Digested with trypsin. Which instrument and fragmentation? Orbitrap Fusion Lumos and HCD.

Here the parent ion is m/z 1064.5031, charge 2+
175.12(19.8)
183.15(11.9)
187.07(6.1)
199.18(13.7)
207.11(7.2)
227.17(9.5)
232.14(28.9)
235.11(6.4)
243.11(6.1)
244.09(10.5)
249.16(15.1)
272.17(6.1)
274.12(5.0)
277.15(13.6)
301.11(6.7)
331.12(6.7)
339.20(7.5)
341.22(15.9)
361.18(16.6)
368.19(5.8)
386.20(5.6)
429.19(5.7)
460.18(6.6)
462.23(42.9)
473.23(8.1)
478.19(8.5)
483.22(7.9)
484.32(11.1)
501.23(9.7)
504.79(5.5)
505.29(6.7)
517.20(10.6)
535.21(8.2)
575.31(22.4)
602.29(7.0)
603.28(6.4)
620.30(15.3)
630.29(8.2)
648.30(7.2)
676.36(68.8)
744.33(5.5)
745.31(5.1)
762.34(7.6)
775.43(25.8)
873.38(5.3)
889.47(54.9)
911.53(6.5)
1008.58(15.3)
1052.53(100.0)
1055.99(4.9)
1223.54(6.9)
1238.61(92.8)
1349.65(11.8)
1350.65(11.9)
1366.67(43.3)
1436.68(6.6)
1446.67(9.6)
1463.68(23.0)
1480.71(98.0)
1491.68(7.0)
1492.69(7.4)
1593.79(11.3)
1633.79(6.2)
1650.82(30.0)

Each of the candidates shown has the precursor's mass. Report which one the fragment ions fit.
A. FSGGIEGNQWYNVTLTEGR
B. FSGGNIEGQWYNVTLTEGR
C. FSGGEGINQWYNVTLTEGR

Answer: C

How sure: secure
Ions assigned: 175.12 = y1 +R, 232.14 = y2 +G, 361.18 = y3 +E, 462.23 = y4 +T, 575.31 = y5 +L, 676.36 = y6 +T, 775.43 = y7 +V, 889.47 = y8 +N, 1052.53 = y9 +Y, 1238.61 = y10 +W, 1366.67 = y11 +Q, 1480.71 = y12 +N, 1593.79 = y13 +I, 1650.82 = y14 +G, 235.11 = b2 +FS, 478.19 = b5 +GGE, 535.21 = b6 +G, 648.30 = b7 +I, 762.34 = b8 +N, 1349.65 = y11-NH3, 1463.68 = y12-NH3, 1633.79 = y14-NH3, 274.12 = b3-H2O, 460.18 = b5-H2O, 517.20 = b6-H2O, 630.29 = b7-H2O, 744.33 = b8-H2O, 745.31 = b8-NH3, 873.38 = b9-NH3, 207.11 = a2, 620.30 = a7, 1055.99 = p-NH3 2+, 187.07 = internal-GE, 243.11 = internal-NQ, 244.09 = internal-GGE, 301.11 = internal-GGEG, 331.12 = internal-SGGE, 429.19 = internal-NQW, 1350.65 = y11-NH3 isotope